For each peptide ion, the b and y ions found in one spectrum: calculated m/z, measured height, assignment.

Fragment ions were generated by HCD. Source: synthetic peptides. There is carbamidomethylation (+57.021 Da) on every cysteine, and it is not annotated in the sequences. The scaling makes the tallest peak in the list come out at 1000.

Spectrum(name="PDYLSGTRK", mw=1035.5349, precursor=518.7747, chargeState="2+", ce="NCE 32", masses=[147.1128, 213.0870, 274.6612, 303.2139, 331.2032, 376.1503, 404.2616, 412.7349, 445.7220, 470.2484, 489.2344, 548.3151, 576.2664, 661.3992, 824.4625, 890.4366, 939.4894], heights=[22, 936, 5, 16, 21, 626, 22, 150, 30, 86, 59, 1000, 20, 483, 583, 13, 479], assignment=["y1", "b2", "y5^2", "y2", "y6^2", "b3", "y3", "y7^2", "b8^2", "y8^2", "b4", "y5", "b5", "y6", "y7", "b8", "y8"])

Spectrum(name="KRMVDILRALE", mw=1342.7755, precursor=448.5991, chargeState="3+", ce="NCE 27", masses=[148.0604, 208.6255, 258.1598, 261.1445, 285.2033, 301.1870, 315.6732, 332.1816, 357.7291, 372.2153, 416.2438, 428.7573, 488.2827, 506.8079, 515.3123, 542.3264, 598.8685, 601.3668, 608.3475, 630.3392, 714.4509, 743.4233, 829.4778, 928.5462], heights=[635, 12, 83, 66, 11, 43, 710, 11, 77, 229, 25, 40, 438, 129, 93, 278, 919, 1000, 109, 259, 352, 81, 136, 7], assignment=["y1", "b3^2", "b4^2", "y2", "b2", "y5^2", "b5^2", "y3", "y6^2", "b6^2", "b3", "b7^2", "y4", "b8^2", "b4", "b9^2", "b10^2", "y5", "y10^2", "b5", "y6", "b6", "y7", "y8"])

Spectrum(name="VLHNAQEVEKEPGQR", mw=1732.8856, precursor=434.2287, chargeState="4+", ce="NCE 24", masses=[175.1190, 213.1598, 229.1295, 232.6344, 268.1530, 293.6508, 303.1775, 314.8383, 332.1823, 350.2187, 357.6983, 360.1990, 396.7036, 400.5387, 422.2196, 426.5543, 446.2378, 457.2518, 464.2616, 471.7538, 507.9183, 535.2987, 536.2751, 545.6130, 586.2944, 600.3044, 635.8229, 639.3279, 663.3573, 692.8444, 714.3893, 761.3738, 792.3999, 843.4319, 891.4683, 1020.5109], heights=[45, 29, 268, 19, 84, 8, 38, 69, 181, 97, 237, 158, 137, 15, 433, 23, 11, 1000, 107, 703, 240, 248, 972, 460, 285, 63, 30, 37, 188, 115, 142, 11, 180, 68, 18, 28], assignment=["y1", "b2", "y4^2", "b4^2", "b5^2", "y5^2", "y2", "y8^3", "b6^2", "b3", "y6^2", "y3", "b7^2", "y10^3", "y7^2", "b11^3", "b8^2", "y4", "b4", "y8^2", "y13^3", "b5", "y9^2", "y14^3", "y5", "y10^2", "y11^2", "b11^2", "b6", "y12^2", "y6", "y13^2", "b7", "y7", "b8", "b9"])

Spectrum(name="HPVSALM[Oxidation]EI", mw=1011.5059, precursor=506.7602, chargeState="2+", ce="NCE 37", masses=[132.1019, 235.1190, 334.1874, 492.2565, 605.3406], heights=[424, 458, 116, 546, 1000], assignment=["y1", "b2", "b3", "b5", "b6"])

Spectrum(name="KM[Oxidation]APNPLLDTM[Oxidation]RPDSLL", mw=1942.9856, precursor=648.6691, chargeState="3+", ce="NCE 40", masses=[132.1019, 245.1860, 276.1376, 279.6389, 328.1653, 347.1747, 444.2275, 544.2977, 558.2704, 655.3232, 700.3988, 768.4073, 847.4342, 850.4108, 948.4819, 1063.5088, 1176.5929], heights=[125, 34, 38, 46, 42, 89, 14, 29, 1000, 9, 28, 49, 11, 10, 21, 30, 26], assignment=["y1", "y2", "b2", "b5^2", "b6^2", "b3", "b4", "y5", "b5", "b6", "y6", "b7", "y7", "b15^2", "y8", "y9", "y10"])

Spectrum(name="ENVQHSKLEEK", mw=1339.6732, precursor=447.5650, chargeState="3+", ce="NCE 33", masses=[147.1128, 244.0928, 276.1554, 323.6921, 367.2082, 405.1980, 435.7376, 499.7669, 518.2820, 549.3011, 606.3226, 733.4091, 870.4680], heights=[993, 211, 688, 88, 120, 216, 1000, 185, 473, 429, 137, 502, 326], assignment=["y1", "b2", "y2", "y5^2", "y6^2", "y3", "y7^2", "y8^2", "y4", "y9^2", "y10^2", "y6", "y7"])

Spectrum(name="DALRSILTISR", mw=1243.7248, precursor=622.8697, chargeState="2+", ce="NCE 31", masses=[175.1190, 187.0713, 262.1510, 300.1554, 375.2350, 435.7558, 456.2565, 473.2956, 476.2827, 529.8376, 543.2885, 565.3562, 589.3668, 656.3726, 702.4509, 769.4567, 789.4828, 870.5043, 983.5884, 1070.6205], heights=[178, 47, 32, 19, 21, 6, 52, 10, 46, 22, 22, 1000, 81, 23, 57, 71, 226, 87, 71, 92], assignment=["y1", "b2", "y2", "b3", "y3", "b8^2", "b4", "y8^2", "y4", "y9^2", "b5", "y10^2", "y5", "b6", "y6", "b7", "y7", "b8", "b9", "b10"])